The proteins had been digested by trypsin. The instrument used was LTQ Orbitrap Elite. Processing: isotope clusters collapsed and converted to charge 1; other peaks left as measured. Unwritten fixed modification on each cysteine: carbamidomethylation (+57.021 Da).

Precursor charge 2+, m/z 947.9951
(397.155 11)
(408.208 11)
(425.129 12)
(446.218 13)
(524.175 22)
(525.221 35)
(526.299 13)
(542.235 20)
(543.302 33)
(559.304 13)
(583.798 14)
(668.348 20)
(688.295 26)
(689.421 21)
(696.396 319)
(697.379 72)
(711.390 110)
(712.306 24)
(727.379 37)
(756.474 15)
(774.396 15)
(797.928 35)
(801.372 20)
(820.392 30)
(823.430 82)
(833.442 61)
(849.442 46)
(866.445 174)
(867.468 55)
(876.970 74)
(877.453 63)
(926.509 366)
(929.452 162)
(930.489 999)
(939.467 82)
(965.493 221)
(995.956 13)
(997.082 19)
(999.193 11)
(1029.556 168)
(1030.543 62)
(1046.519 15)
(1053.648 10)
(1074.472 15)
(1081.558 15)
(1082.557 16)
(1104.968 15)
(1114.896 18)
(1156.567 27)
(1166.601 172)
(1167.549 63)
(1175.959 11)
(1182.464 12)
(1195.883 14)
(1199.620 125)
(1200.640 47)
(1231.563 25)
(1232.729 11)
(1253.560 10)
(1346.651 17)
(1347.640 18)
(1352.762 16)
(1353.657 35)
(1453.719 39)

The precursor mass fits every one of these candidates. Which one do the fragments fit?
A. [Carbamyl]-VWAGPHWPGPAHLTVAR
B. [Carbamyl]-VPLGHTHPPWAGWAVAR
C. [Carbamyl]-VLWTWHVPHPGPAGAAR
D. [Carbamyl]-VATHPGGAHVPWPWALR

Answer: C, [Carbamyl]-VLWTWHVPHPGPAGAAR. Ion matches (b and y): 3 for A, 1 for B, 15 for C and 1 for D.

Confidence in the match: 85%
Annotation: 696.396: y(8), 833.442: y(9), 930.489: y(10), 1029.556: y(11), 1166.601: y(12), 583.798: y(12)²⁺, 1453.719: y(14), 727.379: y(14)²⁺, 820.392: y(15)²⁺, 876.970: y(16)²⁺, 543.302: b(4), 866.445: b(6), 965.493: b(7), 1199.620: b(9), 1353.657: b(11), 668.348: b(11)-H2O²⁺, 939.467: precursor-NH3²⁺, 1030.543: y(11) iso1, 1200.640: b(9) iso1